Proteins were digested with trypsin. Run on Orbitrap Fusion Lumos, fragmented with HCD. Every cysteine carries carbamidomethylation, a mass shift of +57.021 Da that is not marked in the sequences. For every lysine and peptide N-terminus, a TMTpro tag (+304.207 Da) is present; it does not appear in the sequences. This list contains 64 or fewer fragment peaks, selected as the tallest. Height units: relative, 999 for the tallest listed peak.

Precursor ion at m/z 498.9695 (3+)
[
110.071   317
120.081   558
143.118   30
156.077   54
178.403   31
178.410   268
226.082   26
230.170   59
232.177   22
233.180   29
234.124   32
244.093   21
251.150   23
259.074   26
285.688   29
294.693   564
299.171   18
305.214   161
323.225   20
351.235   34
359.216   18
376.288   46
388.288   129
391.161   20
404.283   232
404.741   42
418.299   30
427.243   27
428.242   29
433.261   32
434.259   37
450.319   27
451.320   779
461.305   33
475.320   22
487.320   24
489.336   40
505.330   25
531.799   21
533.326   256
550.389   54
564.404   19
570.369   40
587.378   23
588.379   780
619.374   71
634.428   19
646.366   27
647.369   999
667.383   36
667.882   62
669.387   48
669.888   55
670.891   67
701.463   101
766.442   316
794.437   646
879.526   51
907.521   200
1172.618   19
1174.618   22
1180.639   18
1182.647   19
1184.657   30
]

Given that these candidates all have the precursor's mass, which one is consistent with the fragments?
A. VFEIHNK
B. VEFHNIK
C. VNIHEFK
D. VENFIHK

Answer: D, VENFIHK. Matched b and y fragment ions: 2 for A, 4 for B, 2 for C and 10 for D.

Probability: 99%
Ion assignments:
- 451.320: y1
- 588.379: y2
- 294.693: y2^2
- 701.463: y3
- 351.235: y3^2
- 404.283: b1
- 533.326: b2
- 647.369: b3
- 794.437: b4
- 907.521: b5
- 570.369: y2-H2O
- 376.288: a1
- 505.330: a2
- 619.374: a3
- 766.442: a4
- 879.526: a5
- 226.082: int EN-H2O
- 244.093: int EN
- 251.150: int IH
- 391.161: int ENF
- 110.071: imm H
- 120.081: imm F
- 305.214: whole tag